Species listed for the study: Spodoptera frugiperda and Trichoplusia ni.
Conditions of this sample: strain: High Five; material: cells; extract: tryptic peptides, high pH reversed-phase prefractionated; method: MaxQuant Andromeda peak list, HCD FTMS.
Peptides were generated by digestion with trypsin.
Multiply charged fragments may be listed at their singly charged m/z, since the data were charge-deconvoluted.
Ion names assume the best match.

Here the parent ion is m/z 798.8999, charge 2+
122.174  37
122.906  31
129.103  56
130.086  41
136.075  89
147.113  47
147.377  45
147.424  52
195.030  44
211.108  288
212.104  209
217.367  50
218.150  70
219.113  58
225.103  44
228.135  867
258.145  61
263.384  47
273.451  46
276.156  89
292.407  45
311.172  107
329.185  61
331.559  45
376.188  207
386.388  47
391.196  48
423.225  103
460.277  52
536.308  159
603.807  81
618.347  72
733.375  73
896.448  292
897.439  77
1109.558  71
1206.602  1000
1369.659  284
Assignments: 147.113 y1 +K | 218.150 y2 +A | 460.277 y4 +LE | 618.347 y6 +SA | 733.375 y7 +D | 896.448 y8 +Y | 1109.558 y10 +NV | 1206.602 y11 +P | 603.807 y11 2+ | 1369.659 y12 +Y | 228.135 b2 +VQ | 391.196 b3 +Y | 129.103 y1-H2O | 130.086 y1-NH3 | 329.185 y3-H2O | 211.108 b2-NH3 | 212.104 int PN | 311.172 int PNV | 136.075 imm. Y
What it could be:
1. VQYPNVYDSALEAK - 0.99
Modifications: none
Theoretical neutral mass: 1595.7831 Da
Error: +1.3 ppm
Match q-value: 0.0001
From protein: U5 small nuclear ribonucleoprotein 200 kDa helicase (LOC113499178, A0A7E5W540)
Residues: 397-410
Protein's organism: Trichoplusia ni
Residues whose order the peaks leave open: V1-Q2, N5-V6, S9-A10, L11-E12